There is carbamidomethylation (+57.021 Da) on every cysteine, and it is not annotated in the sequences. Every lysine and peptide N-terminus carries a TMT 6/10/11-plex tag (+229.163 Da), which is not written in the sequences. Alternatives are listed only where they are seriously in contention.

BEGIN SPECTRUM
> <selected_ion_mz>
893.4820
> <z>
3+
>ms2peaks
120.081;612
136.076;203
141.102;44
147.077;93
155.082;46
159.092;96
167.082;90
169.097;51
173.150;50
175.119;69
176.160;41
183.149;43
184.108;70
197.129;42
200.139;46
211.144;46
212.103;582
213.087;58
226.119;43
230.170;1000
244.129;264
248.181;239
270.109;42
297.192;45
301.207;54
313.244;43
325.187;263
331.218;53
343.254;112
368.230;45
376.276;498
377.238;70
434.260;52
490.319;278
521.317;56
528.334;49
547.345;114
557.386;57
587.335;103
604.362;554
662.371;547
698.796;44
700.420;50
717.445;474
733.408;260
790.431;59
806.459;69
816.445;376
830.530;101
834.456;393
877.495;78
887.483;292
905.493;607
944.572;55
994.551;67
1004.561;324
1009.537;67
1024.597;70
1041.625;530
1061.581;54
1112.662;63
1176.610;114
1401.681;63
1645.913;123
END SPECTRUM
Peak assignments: 120.08: F immonium; 141.10: int AP-CO; 169.10: int AP; 184.11: int PN-CO; 212.10: int PN; 226.12: int ATA-H2O; 230.17: cleaved tag; 244.13: int ATA; 325.19: int PNI; 376.28: y1+; 377.24: b1+; 434.26: b2+; 490.32: y2+; 521.32: y7++; 547.35: b3+; 587.34: y3-NH3+; 604.36: y3+; 662.37: b4+; 700.42: y4-NH3+; 717.45: y4+; 733.41: b5+; 806.46: a6+; 816.45: b6-H2O+; 830.53: y5+; 834.46: b6+; 877.50: a7+; 905.49: b7+; 944.57: y6+; 1004.56: b8+; 1024.60: y7-NH3+; 1041.63: y7+; 1061.58: b9+; 1112.66: y8+; 1176.61: b10+; 1401.68: b13-H2O+
Best hit: FGLDATAVGDEGGFAPNILNNK
Confidence in the match: almost certain
PTMs: only the fixed ones; Chemical formula: C114[13C]8H190N28[15N]2O37; Intensity explained: 79%; Bond coverage: 18 of 21; Observed mass: 2677.424 Da; Order not shown by the fragments: E11-F14

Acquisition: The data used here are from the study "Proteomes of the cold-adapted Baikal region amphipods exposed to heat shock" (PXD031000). Experimental condition: organism: Gammarus lacustris; material: whole body; mixed conditions: heat shock (24.6 °C, 24 h), control 6 °C before and after exposition, pooled reference. Protease: trypsin. Instrument used: Q Exactive. Fragment peaks have been charge-reduced to 1+ wherever their charge could be determined.